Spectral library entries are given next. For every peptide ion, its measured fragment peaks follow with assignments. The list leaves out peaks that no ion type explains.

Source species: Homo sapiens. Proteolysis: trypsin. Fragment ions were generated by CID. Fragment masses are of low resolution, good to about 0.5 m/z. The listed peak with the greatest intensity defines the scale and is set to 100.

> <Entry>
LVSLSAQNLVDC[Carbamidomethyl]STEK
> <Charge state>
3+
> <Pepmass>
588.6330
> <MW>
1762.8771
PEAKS
Ion at 513.5, int. 100 b10++
Ion at 464.1, int. 79 b9++
Ion at 739.5, int. 78 y6
Ion at 838.6, int. 68 y7
Ion at 776.7, int. 60 y14++
Ion at 813.6, int. 33 b8
Ion at 926.7, int. 28 b9
Ion at 740.4, int. 25 y6 isotope
Ion at 839.5, int. 25 y7 isotope
Ion at 359.4, int. 21 y3-H2O
Ion at 419.9, int. 19 y7++
Ion at 927.7, int. 16 b9 isotope
Ion at 814.6, int. 15 b8 isotope
Ion at 213.2, int. 13 b2
Ion at 533.5, int. 12 y9++
Ion at 407.4, int. 11 b8++
Ion at 624.3, int. 11 y5
Ion at 370.4, int. 10 y6++
Ion at 676.7, int. 9 y12++
Ion at 283.4, int. 8 b3-NH3
Probability: 0.99